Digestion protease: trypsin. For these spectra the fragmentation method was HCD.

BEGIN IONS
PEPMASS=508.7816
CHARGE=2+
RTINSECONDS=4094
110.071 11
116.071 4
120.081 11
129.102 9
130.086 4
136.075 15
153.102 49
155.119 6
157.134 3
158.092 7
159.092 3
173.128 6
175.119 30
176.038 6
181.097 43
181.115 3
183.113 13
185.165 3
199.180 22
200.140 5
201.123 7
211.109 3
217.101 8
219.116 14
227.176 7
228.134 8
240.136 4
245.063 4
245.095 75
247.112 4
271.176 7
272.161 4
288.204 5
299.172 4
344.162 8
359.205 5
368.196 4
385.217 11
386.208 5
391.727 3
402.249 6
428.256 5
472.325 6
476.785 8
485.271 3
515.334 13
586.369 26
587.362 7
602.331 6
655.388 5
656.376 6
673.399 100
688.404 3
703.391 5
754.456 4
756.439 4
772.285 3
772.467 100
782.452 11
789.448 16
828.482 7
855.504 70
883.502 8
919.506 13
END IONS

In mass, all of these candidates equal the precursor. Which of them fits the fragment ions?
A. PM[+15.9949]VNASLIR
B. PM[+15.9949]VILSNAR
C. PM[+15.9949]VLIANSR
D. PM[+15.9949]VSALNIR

D fits best. Matched b and y ions: 7 for A, 6 for B, 6 for C and 10 for D.

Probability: 0.99
Peak identities:
ion	m/z
y_1-NH3	158.092
y_1	175.119
b_2-CH4SO	181.097
int(LN-CO)	200.140
a_2	217.101
int(M[+15.9949]V-CO)	219.116
int(LN)	228.134
b_2	245.095
int(M[+15.9949]V)	247.112
y_2-NH3	271.176
int(SAL)	272.161
y_2	288.204
int(ALN)	299.172
b_3	344.162
y_3-NH3	385.217
y_3	402.249
precursor-CH4SO^2+	476.785
y_4	515.334
y_5	586.369
y_6-H2O	655.388
y_6-NH3	656.376
y_6	673.399
y_7-H2O	754.456
y_7	772.467
y_8-CH4SO	855.504
y_8	919.506